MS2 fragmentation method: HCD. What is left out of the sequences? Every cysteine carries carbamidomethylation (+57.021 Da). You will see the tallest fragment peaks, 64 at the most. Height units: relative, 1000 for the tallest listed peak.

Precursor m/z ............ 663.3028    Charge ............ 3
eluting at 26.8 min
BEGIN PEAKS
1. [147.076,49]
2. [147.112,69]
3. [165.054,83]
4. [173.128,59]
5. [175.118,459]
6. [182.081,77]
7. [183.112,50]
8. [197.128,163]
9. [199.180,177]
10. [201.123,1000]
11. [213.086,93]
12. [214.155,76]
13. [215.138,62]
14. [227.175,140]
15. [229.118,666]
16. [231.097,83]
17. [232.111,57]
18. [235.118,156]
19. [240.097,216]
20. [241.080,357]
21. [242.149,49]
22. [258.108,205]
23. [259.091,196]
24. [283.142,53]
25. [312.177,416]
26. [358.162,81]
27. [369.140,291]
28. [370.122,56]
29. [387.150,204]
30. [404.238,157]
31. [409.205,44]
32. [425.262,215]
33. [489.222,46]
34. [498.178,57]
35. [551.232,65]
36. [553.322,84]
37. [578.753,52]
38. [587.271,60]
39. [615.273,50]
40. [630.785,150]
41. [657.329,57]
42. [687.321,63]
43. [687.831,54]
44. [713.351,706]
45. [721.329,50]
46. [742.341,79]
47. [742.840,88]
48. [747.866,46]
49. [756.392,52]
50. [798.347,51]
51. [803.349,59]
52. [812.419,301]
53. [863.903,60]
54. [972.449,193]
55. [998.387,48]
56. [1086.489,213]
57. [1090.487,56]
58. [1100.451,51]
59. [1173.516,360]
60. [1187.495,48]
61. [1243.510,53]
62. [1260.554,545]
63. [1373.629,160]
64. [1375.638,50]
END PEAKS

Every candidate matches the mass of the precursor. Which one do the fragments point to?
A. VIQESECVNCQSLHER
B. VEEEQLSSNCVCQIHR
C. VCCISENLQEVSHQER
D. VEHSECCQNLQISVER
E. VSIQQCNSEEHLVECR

B, namely VEEEQLSSNCVCQIHR. Compare the matched b and y ions: 1 for A, 17 for B, 1 for C, 2 for D and 1 for E.

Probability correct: 99%
Annotation:
mz,ion
201.123,a2
713.351,y5
229.118,b2
1260.554,y10
175.118,y1
312.177,y2
1173.516,y9
241.080,int(EE-H2O)
812.419,y6
369.140,int(EEQ-H2O)
240.097,int(EQ-H2O)
425.262,y3
1086.489,y8
258.108,int(EQ)
387.150,int(EEQ)
259.091,int(EE)
972.449,y7
1373.629,y11
630.785,y10++
742.840,y12-NH3++
553.322,y4
231.097,int(EE-CO)
358.162,b3
742.341,y12-H2O++
214.155,int(QL-CO)
687.321,y11++
587.271,y9++
1243.510,y10-NH3
578.753,y9-NH3++
798.347,b7-NH3
615.273,b5
242.149,int(QL)